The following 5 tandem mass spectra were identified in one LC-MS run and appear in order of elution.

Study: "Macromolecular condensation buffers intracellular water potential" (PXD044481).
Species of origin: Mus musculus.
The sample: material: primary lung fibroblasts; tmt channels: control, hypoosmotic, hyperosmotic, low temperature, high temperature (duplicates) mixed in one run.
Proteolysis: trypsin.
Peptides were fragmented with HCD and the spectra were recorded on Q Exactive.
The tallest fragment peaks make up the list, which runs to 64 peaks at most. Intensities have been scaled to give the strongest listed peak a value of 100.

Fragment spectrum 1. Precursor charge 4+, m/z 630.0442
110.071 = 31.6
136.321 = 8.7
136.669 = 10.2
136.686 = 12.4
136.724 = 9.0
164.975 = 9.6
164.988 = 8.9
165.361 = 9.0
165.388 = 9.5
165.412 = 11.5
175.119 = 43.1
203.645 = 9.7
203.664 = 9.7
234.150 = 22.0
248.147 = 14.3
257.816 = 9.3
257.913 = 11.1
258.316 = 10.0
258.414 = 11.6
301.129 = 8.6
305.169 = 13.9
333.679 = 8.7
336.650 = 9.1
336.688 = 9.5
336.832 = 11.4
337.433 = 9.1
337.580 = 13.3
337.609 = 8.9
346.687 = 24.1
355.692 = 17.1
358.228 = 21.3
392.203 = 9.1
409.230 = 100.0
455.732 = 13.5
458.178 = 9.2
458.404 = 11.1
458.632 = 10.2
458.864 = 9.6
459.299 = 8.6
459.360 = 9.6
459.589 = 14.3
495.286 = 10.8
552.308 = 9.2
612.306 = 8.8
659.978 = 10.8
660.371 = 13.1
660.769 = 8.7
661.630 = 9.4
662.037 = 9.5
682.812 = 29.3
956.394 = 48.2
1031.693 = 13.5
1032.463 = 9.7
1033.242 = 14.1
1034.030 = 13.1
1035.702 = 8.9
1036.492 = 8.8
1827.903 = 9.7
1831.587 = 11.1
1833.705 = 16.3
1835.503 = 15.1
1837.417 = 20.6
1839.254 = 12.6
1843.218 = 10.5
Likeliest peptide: (tmt)-GAHGGTAEQDPREEAEEDPHR
Confidence: 0.90
Theoretical neutral mass: 2516.1479 Da
Matched intensity: 36%
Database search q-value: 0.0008
Explained peaks:
110.071 = 31.6 = immonium H
136.321 = 8.7 = none
136.669 = 10.2 = none
136.686 = 12.4 = none
136.724 = 9.0 = none
164.975 = 9.6 = none
164.988 = 8.9 = none
165.361 = 9.0 = none
165.388 = 9.5 = none
165.412 = 11.5 = none
175.119 = 43.1 = y1
203.645 = 9.7 = none
203.664 = 9.7 = none
234.150 = 22.0 = none
248.147 = 14.3 = b3^2
257.816 = 9.3 = none
257.913 = 11.1 = none
258.316 = 10.0 = none
258.414 = 11.6 = none
301.129 = 8.6 = none
305.169 = 13.9 = b5^2
333.679 = 8.7 = none
336.650 = 9.1 = none
336.688 = 9.5 = none
336.832 = 11.4 = none
337.433 = 9.1 = none
337.580 = 13.3 = none
337.609 = 8.9 = none
346.687 = 24.1 = b6-H2O^2
355.692 = 17.1 = b6^2
358.228 = 21.3 = b2
392.203 = 9.1 = y3-NH3
409.230 = 100.0 = y3
455.732 = 13.5 = b8^2
458.178 = 9.2 = none
458.404 = 11.1 = none
458.632 = 10.2 = none
458.864 = 9.6 = none
459.299 = 8.6 = none
459.360 = 9.6 = none
459.589 = 14.3 = none
495.286 = 10.8 = b3
552.308 = 9.2 = b4
612.306 = 8.8 = none
659.978 = 10.8 = none
660.371 = 13.1 = none
660.769 = 8.7 = none
661.630 = 9.4 = none
662.037 = 9.5 = none
682.812 = 29.3 = y11^2
956.394 = 48.2 = none
1031.693 = 13.5 = none
1032.463 = 9.7 = none
1033.242 = 14.1 = none
1034.030 = 13.1 = none
1035.702 = 8.9 = none
1036.492 = 8.8 = none
1827.903 = 9.7 = none
1831.587 = 11.1 = none
1833.705 = 16.3 = none
1835.503 = 15.1 = none
1837.417 = 20.6 = none
1839.254 = 12.6 = none
1843.218 = 10.5 = none

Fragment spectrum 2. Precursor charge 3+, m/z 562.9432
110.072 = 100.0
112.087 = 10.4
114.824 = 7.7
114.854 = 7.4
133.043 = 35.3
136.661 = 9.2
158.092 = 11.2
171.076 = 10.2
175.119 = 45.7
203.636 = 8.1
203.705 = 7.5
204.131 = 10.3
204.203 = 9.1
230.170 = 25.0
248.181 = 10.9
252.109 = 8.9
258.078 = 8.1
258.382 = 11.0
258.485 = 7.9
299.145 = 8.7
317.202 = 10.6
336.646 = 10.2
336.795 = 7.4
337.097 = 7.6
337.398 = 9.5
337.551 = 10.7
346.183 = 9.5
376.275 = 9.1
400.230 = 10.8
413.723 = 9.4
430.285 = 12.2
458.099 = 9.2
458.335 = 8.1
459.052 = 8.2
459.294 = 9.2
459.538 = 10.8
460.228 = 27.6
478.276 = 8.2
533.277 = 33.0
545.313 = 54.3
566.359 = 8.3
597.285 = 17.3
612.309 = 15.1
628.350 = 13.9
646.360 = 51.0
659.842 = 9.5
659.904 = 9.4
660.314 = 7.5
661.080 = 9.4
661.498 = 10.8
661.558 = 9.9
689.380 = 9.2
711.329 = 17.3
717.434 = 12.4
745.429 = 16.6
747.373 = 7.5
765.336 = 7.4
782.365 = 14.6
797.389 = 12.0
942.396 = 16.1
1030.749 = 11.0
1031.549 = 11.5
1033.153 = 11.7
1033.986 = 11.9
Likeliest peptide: (tmt)-SLDTVC(cam)ANHNNGR
Confidence: 0.99
Theoretical neutral mass: 1685.8107 Da
Matched intensity: 55%
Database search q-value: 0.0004
Explained peaks:
110.072 = 100.0 = immonium H
112.087 = 10.4 = immonium R-NH3
114.824 = 7.7 = none
114.854 = 7.4 = none
133.043 = 35.3 = immonium C(cam)
136.661 = 9.2 = none
158.092 = 11.2 = y1-NH3
171.076 = 10.2 = none
175.119 = 45.7 = y1
203.636 = 8.1 = none
203.705 = 7.5 = none
204.131 = 10.3 = none
204.203 = 9.1 = none
230.170 = 25.0 = tag ion
248.181 = 10.9 = none
252.109 = 8.9 = int. NH
258.078 = 8.1 = none
258.382 = 11.0 = none
258.485 = 7.9 = none
299.145 = 8.7 = y5^2
317.202 = 10.6 = b1
336.646 = 10.2 = none
336.795 = 7.4 = none
337.097 = 7.6 = none
337.398 = 9.5 = none
337.551 = 10.7 = none
346.183 = 9.5 = y3
376.275 = 9.1 = none
400.230 = 10.8 = none
413.723 = 9.4 = none
430.285 = 12.2 = b2
458.099 = 9.2 = none
458.335 = 8.1 = none
459.052 = 8.2 = none
459.294 = 9.2 = none
459.538 = 10.8 = none
460.228 = 27.6 = y4
478.276 = 8.2 = none
533.277 = 33.0 = none
545.313 = 54.3 = b3
566.359 = 8.3 = none
597.285 = 17.3 = y5
612.309 = 15.1 = none
628.350 = 13.9 = b4-H2O
646.360 = 51.0 = b4
659.842 = 9.5 = none
659.904 = 9.4 = none
660.314 = 7.5 = none
661.080 = 9.4 = none
661.498 = 10.8 = none
661.558 = 9.9 = none
689.380 = 9.2 = none
711.329 = 17.3 = y6
717.434 = 12.4 = a5
745.429 = 16.6 = b5
747.373 = 7.5 = none
765.336 = 7.4 = y7-NH3
782.365 = 14.6 = y7
797.389 = 12.0 = none
942.396 = 16.1 = y8
1030.749 = 11.0 = none
1031.549 = 11.5 = none
1033.153 = 11.7 = none
1033.986 = 11.9 = none

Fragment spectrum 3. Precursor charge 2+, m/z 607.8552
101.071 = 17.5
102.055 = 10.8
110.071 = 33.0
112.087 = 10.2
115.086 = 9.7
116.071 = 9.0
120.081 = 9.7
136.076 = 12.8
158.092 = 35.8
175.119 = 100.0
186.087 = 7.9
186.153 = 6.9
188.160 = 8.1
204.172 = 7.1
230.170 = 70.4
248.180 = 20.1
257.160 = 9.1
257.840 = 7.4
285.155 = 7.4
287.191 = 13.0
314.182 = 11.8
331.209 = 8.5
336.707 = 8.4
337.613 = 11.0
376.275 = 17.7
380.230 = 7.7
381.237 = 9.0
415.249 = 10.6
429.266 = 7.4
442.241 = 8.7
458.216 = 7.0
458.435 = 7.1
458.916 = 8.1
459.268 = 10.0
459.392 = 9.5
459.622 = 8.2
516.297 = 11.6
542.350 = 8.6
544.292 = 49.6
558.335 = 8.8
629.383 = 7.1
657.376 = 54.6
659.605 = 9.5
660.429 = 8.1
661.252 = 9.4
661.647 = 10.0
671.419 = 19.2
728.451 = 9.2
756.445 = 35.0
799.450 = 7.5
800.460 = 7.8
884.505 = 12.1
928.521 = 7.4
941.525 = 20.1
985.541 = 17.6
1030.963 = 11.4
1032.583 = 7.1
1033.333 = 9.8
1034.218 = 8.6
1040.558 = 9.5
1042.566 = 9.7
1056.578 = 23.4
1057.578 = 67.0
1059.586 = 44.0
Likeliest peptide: (tmt)-GQELVQGVR
Confidence: 0.99
Theoretical neutral mass: 1213.6982 Da
Matched intensity: 54%
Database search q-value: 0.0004
Explained peaks:
101.071 = 17.5 = immonium Q
102.055 = 10.8 = immonium E
110.071 = 33.0 = none
112.087 = 10.2 = immonium R-NH3
115.086 = 9.7 = none
116.071 = 9.0 = none
120.081 = 9.7 = none
136.076 = 12.8 = none
158.092 = 35.8 = y1-NH3
175.119 = 100.0 = y1
186.087 = 7.9 = int. QG
186.153 = 6.9 = none
188.160 = 8.1 = none
204.172 = 7.1 = none
230.170 = 70.4 = tag ion
248.180 = 20.1 = none
257.160 = 9.1 = y2-NH3
257.840 = 7.4 = none
285.155 = 7.4 = int. VQG
287.191 = 13.0 = b1
314.182 = 11.8 = y3-NH3
331.209 = 8.5 = y3
336.707 = 8.4 = none
337.613 = 11.0 = none
376.275 = 17.7 = none
380.230 = 7.7 = none
381.237 = 9.0 = none
415.249 = 10.6 = b2
429.266 = 7.4 = none
442.241 = 8.7 = y4-NH3
458.216 = 7.0 = none
458.435 = 7.1 = none
458.916 = 8.1 = none
459.268 = 10.0 = y4
459.392 = 9.5 = none
459.622 = 8.2 = none
516.297 = 11.6 = a3
542.350 = 8.6 = none
544.292 = 49.6 = b3
558.335 = 8.8 = y5
629.383 = 7.1 = a4
657.376 = 54.6 = b4
659.605 = 9.5 = none
660.429 = 8.1 = none
661.252 = 9.4 = none
661.647 = 10.0 = none
671.419 = 19.2 = y6
728.451 = 9.2 = a5
756.445 = 35.0 = b5
799.450 = 7.5 = none
800.460 = 7.8 = y7
884.505 = 12.1 = b6
928.521 = 7.4 = y8
941.525 = 20.1 = b7
985.541 = 17.6 = none
1030.963 = 11.4 = none
1032.583 = 7.1 = none
1033.333 = 9.8 = none
1034.218 = 8.6 = none
1040.558 = 9.5 = none
1042.566 = 9.7 = none
1056.578 = 23.4 = none
1057.578 = 67.0 = none
1059.586 = 44.0 = none

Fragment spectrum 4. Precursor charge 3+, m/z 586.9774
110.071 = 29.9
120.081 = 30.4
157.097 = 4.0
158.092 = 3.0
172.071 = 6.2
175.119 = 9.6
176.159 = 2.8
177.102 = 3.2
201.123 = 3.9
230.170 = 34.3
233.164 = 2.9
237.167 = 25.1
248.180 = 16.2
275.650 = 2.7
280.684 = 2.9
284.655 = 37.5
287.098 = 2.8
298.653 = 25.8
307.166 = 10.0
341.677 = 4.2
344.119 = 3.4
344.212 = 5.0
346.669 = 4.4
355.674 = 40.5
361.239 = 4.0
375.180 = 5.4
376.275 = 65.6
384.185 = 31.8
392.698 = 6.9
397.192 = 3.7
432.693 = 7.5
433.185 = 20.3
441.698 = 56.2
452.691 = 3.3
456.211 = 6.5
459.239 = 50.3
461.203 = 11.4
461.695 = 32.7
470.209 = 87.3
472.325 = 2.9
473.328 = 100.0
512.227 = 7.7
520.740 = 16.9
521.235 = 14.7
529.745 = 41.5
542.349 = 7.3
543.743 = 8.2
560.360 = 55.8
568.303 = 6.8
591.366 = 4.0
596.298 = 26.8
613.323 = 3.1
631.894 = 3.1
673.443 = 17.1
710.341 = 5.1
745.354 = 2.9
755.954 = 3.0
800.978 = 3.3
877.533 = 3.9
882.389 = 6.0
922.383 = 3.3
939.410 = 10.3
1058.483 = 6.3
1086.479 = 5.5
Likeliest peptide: (tmt)-NDHNGDGFISPK(tmt)
Confidence: 0.99
Theoretical neutral mass: 1757.9102 Da
Matched intensity: 79%
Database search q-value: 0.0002
Explained peaks:
110.071 = 29.9 = immonium H
120.081 = 30.4 = immonium F
157.097 = 4.0 = none
158.092 = 3.0 = none
172.071 = 6.2 = int. NG
175.119 = 9.6 = none
176.159 = 2.8 = none
177.102 = 3.2 = none
201.123 = 3.9 = int. IS
230.170 = 34.3 = tag ion
233.164 = 2.9 = none
237.167 = 25.1 = y2^2
248.180 = 16.2 = none
275.650 = 2.7 = none
280.684 = 2.9 = y3^2
284.655 = 37.5 = none
287.098 = 2.8 = int. NGD
298.653 = 25.8 = b3^2
307.166 = 10.0 = none
341.677 = 4.2 = none
344.119 = 3.4 = int. NGDG
344.212 = 5.0 = b1
346.669 = 4.4 = b4-H2O^2
355.674 = 40.5 = b4^2
361.239 = 4.0 = none
375.180 = 5.4 = b5-H2O^2
376.275 = 65.6 = y1
384.185 = 31.8 = b5^2
392.698 = 6.9 = none
397.192 = 3.7 = none
432.693 = 7.5 = b6-H2O^2
433.185 = 20.3 = b6-NH3^2
441.698 = 56.2 = b6^2
452.691 = 3.3 = none
456.211 = 6.5 = none
459.239 = 50.3 = b2
461.203 = 11.4 = b7-H2O^2
461.695 = 32.7 = b7-NH3^2
470.209 = 87.3 = b7^2
472.325 = 2.9 = none
473.328 = 100.0 = y2
512.227 = 7.7 = none
520.740 = 16.9 = none
521.235 = 14.7 = none
529.745 = 41.5 = none
542.349 = 7.3 = y3-H2O
543.743 = 8.2 = b8^2
560.360 = 55.8 = y3
568.303 = 6.8 = a3
591.366 = 4.0 = none
596.298 = 26.8 = b3
613.323 = 3.1 = none
631.894 = 3.1 = none
673.443 = 17.1 = y4
710.341 = 5.1 = b4
745.354 = 2.9 = none
755.954 = 3.0 = none
800.978 = 3.3 = none
877.533 = 3.9 = y6
882.389 = 6.0 = b6
922.383 = 3.3 = b7-NH3
939.410 = 10.3 = b7
1058.483 = 6.3 = a8
1086.479 = 5.5 = b8

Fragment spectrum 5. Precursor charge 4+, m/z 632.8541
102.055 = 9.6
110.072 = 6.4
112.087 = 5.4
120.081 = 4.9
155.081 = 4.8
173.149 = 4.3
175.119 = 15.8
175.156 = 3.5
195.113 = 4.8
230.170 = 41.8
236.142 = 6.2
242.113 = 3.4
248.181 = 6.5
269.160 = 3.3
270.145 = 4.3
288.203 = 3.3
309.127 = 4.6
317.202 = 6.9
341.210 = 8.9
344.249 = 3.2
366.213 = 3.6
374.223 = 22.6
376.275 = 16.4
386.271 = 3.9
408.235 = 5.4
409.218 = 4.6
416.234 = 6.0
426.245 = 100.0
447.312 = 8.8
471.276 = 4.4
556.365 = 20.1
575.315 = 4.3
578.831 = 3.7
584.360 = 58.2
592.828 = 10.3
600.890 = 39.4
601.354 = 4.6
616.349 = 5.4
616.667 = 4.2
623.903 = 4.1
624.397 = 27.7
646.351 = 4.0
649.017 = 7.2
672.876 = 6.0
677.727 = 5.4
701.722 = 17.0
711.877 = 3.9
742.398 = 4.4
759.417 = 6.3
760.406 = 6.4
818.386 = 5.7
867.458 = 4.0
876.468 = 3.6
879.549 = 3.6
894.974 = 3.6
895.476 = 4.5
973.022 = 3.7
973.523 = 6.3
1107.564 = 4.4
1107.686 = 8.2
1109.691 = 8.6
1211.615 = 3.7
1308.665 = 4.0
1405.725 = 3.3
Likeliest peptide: (tmt)-SGPLPPPPSERPPPPVRDPPGR
Confidence: 0.90
Theoretical neutral mass: 2527.3862 Da
Matched intensity: 58%
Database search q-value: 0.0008
Explained peaks:
102.055 = 9.6 = immonium E
110.072 = 6.4 = none
112.087 = 5.4 = immonium R-NH3
120.081 = 4.9 = none
155.081 = 4.8 = int. GP
173.149 = 4.3 = none
175.119 = 15.8 = y1
175.156 = 3.5 = none
195.113 = 4.8 = int. PP
230.170 = 41.8 = tag ion
236.142 = 6.2 = none
242.113 = 3.4 = none
248.181 = 6.5 = none
269.160 = 3.3 = none
270.145 = 4.3 = none
288.203 = 3.3 = none
309.127 = 4.6 = none
317.202 = 6.9 = b1
341.210 = 8.9 = none
344.249 = 3.2 = none
366.213 = 3.6 = none
374.223 = 22.6 = b2
376.275 = 16.4 = none
386.271 = 3.9 = none
408.235 = 5.4 = y4-H2O
409.218 = 4.6 = y4-NH3
416.234 = 6.0 = none
426.245 = 100.0 = y4
447.312 = 8.8 = none
471.276 = 4.4 = b3
556.365 = 20.1 = a4
575.315 = 4.3 = none
578.831 = 3.7 = none
584.360 = 58.2 = b4
592.828 = 10.3 = y11^2
600.890 = 39.4 = none
601.354 = 4.6 = none
616.349 = 5.4 = none
616.667 = 4.2 = y17^3
623.903 = 4.1 = none
624.397 = 27.7 = none
646.351 = 4.0 = none
649.017 = 7.2 = y18^3
672.876 = 6.0 = b11^2
677.727 = 5.4 = none
701.722 = 17.0 = b18^3
711.877 = 3.9 = none
742.398 = 4.4 = none
759.417 = 6.3 = none
760.406 = 6.4 = none
818.386 = 5.7 = none
867.458 = 4.0 = y16-NH3^2
876.468 = 3.6 = y8-NH3
879.549 = 3.6 = none
894.974 = 3.6 = none
895.476 = 4.5 = none
973.022 = 3.7 = y18^2
973.523 = 6.3 = y9-NH3
1107.564 = 4.4 = none
1107.686 = 8.2 = none
1109.691 = 8.6 = none
1211.615 = 3.7 = none
1308.665 = 4.0 = none
1405.725 = 3.3 = none